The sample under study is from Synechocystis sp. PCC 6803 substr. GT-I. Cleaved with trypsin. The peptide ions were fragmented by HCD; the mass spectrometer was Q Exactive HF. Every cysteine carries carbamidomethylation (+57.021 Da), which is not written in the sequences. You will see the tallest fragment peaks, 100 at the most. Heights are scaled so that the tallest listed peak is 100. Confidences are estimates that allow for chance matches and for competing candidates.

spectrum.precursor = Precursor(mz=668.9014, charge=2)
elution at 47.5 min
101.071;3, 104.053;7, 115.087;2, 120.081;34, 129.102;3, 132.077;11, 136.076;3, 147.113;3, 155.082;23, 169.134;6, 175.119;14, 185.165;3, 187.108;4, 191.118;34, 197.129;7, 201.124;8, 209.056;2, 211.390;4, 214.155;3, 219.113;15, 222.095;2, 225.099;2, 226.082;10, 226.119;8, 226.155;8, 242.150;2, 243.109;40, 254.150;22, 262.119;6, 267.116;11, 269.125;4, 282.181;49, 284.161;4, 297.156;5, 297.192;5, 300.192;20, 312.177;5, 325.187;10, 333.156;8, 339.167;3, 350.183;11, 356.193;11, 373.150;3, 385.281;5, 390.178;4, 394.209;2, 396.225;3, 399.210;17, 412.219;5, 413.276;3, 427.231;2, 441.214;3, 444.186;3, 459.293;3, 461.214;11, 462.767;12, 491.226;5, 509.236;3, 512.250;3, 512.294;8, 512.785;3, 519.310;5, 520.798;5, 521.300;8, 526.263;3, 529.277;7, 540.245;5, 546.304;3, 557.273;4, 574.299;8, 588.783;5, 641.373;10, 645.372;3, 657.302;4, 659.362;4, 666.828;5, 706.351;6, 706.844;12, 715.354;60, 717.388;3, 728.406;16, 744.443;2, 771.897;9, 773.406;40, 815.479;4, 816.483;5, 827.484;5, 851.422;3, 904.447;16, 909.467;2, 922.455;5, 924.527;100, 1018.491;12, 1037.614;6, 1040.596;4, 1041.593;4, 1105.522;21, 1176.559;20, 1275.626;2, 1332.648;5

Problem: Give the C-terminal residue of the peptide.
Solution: R (arginine).

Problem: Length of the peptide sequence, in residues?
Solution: It has 13 residues.

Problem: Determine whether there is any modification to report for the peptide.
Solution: No.

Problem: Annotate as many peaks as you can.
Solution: 175.119 -> y1+ +R | 641.373 -> y6+ | 728.406 -> y7+ +S | 924.527 -> y9+ +PV | 462.767 -> y9++ | 1037.614 -> y10+ +L | 519.310 -> y10++ | 201.124 -> b2+ +LS | 300.192 -> b3+ +V | 413.276 -> b4+ +L | 356.193 -> y7-NH3++ | 282.181 -> b3-H2O+ | 385.281 -> a4+ | 284.161 -> internal-PVS

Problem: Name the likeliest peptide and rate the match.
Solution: LSVLPVSPAIANR
Probability: 99%
Probably co-isolated: AFNQLPGVASNMGGFISHR/3 at m/z 668.33, with 219.113 -> b2+ | 312.177 -> y2+ | 333.156 -> b3+ | 399.210 -> y3+ | 461.214 -> b4+ | 512.294 -> y4+ | 574.299 -> b5+ | 659.362 -> y5+ | 773.406 -> y7+ | 904.447 -> y8+ | 1018.491 -> y9+ | 1105.522 -> y10+ | 1176.559 -> y11+ | 1275.626 -> y12+ | 1332.648 -> y13+